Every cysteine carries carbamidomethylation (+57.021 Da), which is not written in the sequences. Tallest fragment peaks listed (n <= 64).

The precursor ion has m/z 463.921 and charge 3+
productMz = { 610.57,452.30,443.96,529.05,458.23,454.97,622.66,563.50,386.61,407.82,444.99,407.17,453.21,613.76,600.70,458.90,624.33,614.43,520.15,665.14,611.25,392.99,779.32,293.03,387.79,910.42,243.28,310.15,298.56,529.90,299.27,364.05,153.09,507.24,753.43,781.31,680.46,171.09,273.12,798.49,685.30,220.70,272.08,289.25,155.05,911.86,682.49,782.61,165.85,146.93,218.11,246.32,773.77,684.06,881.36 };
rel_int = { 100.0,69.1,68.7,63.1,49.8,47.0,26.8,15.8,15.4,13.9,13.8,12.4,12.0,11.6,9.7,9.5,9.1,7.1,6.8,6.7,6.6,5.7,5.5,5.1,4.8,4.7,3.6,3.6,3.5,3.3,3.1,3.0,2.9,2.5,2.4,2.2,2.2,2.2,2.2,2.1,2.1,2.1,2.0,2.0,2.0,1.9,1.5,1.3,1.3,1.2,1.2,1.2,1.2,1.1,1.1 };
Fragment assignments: 610.57 [y10^2+], 407.17 [y10^3+], 171.09 [b2 +IG], 299.27 [b3 +K], 243.28 [b5^2+ +SV], 386.61 [b8^2+ +TAD], 622.66 [b11^2+ +RWE], 153.09 [b2-H2O], 910.42 [b9-H2O], 613.76 [b11-NH3^2+ or b11-H2O^2+], 458.23 [precursor-H2O^3+]
Candidate: IGKSVTADRWEK - good, 90%
Modified residues: none
Monoisotopic mass: 1388.7412 Da
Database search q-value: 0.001
Protein match: Remodeling and spacing factor 1 (RSF1, Q96T23)
Residues: 78-89
Protein's organism: Homo sapiens
Precursor neutral mass: 1388.741 Da

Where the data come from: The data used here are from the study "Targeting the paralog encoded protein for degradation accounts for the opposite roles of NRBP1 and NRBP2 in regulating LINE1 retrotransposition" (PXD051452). Sample organism: Homo sapiens. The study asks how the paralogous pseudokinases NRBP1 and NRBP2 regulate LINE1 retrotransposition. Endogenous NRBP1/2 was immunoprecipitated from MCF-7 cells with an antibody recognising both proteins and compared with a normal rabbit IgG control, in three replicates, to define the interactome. The sample: strain: MCF-7; material: cells; extract: immunoprecipitate, in-gel trypsin digest. Peptides were produced with trypsin as the protease. Fragments were measured at unit resolution, so match them within 0.5 m/z.